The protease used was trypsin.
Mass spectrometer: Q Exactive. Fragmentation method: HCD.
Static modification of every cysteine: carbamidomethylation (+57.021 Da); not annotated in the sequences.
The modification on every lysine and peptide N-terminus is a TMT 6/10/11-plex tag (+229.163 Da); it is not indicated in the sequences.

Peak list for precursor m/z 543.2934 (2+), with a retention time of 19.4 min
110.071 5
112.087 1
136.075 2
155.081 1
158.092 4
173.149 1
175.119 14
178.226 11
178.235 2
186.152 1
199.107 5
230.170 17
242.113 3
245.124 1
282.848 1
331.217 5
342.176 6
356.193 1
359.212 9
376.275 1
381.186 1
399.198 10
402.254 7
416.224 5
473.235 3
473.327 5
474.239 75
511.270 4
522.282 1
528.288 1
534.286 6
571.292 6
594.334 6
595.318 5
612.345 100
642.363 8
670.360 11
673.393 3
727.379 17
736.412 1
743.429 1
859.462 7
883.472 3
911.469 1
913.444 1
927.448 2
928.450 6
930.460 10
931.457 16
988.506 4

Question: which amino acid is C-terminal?
R = arginine.

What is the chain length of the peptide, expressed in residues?
Number of residues: 8.

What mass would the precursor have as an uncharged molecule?
The value is 1084.572 Da, the product of (m/z − 1.00728) and 2.

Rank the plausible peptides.
EDPVGPSR
How sure: 0.99
Other contenders: none close

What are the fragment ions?
612.345 y6, 474.239 b2, 230.170 whole tag, 727.379 b5, 175.119 y1, 670.360 b4, 399.198 y4-NH3, 359.212 b1, 642.363 a4, 571.292 b3, 534.286 prec-H2O++, 342.176 y3-NH3, 594.334 y6-H2O, 595.318 y6-NH3, 331.217 a1, 416.224 y4, 158.092 y1-NH3, 242.113 internal-GPS, 883.472 a7, 155.081 internal-GP, 911.469 b7, 112.087 R-NH3 immonium, 245.124 y2-NH3

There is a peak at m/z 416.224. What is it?
For m/z 416.224, the assignment is y4: the last 4 residues (GPSR), charge 1+.